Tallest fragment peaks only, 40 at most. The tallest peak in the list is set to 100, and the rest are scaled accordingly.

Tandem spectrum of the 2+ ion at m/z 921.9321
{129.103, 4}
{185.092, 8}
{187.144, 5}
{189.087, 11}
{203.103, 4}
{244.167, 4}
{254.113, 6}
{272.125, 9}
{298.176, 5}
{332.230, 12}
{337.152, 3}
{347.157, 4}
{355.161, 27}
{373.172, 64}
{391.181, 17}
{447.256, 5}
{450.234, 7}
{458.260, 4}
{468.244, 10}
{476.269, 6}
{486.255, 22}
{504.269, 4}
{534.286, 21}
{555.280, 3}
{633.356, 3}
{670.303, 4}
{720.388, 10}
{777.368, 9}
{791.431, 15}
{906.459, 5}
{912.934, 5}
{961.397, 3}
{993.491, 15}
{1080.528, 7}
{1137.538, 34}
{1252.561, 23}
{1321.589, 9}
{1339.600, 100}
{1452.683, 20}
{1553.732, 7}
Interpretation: STTTISDGSSDASVSDGKK (0.99)
Mods: none
Monoisotopic mass: 1841.8490 Da
Mass error: +0.3 ppm
Share of listed intensity explained: 85%
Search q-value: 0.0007
Specificity: one end was not made by the enzyme
Residues the ladder does not order: S1-T2, G17-K19
Ion assignments: 332.230 y3 | 447.256 y4 | 534.286 y5 | 633.356 y6 | 720.388 y7 | 791.431 y8 | 906.459 y9 | 993.491 y10 | 1080.528 y11 | 1137.538 y12 | 1252.561 y13 | 1339.600 y14 | 670.303 y14 2+ | 1452.683 y15 | 1553.732 y16 | 777.368 y16 2+ | 189.087 b2 | 391.181 b4 | 504.269 b5 | 129.103 y1-H2O | 1321.589 y14-H2O | 272.125 b3-H2O | 373.172 b4-H2O | 486.255 b5-H2O | 476.269 a5 | 912.934 prec-H2O 2+ | 185.092 internal-TT-H2O | 203.103 internal-TT

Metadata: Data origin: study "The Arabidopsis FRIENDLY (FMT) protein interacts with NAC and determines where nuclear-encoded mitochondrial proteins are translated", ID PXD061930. The analysed material came from Arabidopsis thaliana. The protein sample was treated with trypsin for digestion. The data come from Q Exactive Plus.